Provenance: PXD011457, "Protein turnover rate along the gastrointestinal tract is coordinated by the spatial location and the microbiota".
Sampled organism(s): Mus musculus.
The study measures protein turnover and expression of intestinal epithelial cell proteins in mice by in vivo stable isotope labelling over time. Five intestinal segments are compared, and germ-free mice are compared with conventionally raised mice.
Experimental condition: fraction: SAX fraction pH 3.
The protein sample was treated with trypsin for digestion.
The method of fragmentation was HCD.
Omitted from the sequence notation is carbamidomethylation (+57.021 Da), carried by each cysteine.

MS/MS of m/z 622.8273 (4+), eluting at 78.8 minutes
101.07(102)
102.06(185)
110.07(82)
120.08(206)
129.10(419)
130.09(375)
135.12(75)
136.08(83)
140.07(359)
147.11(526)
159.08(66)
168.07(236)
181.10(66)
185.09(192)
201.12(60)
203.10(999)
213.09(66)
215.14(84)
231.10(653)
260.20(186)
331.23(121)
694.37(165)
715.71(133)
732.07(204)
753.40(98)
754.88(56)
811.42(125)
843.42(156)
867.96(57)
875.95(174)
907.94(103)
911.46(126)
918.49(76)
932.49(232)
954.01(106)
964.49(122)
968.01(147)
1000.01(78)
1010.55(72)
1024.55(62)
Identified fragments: 147.11 = y1, 260.20 = y2, 331.23 = y3, 715.71 = y18+++, 753.40 = y19+++, 231.10 = b2, 129.10 = y1-H2O, 130.09 = y1-NH3, 213.09 = b2-H2O, 203.10 = a2, 201.12 = internal IS, 101.07 = imm(Q), 102.06 = imm(E)
Candidate peptides: {"TEISEM(ox)NRNINRLQAEIEALK": "90%"}
Calculated mass: 2487.2751 Da | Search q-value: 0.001 | Protein match: Keratin, type II cytoskeletal 8 (Krt8, P11679) | Location: 311-331 | Organism: Mus musculus | Observed mass: 2487.280 Da | Order not shown by the fragments: T1-E2, S4-E18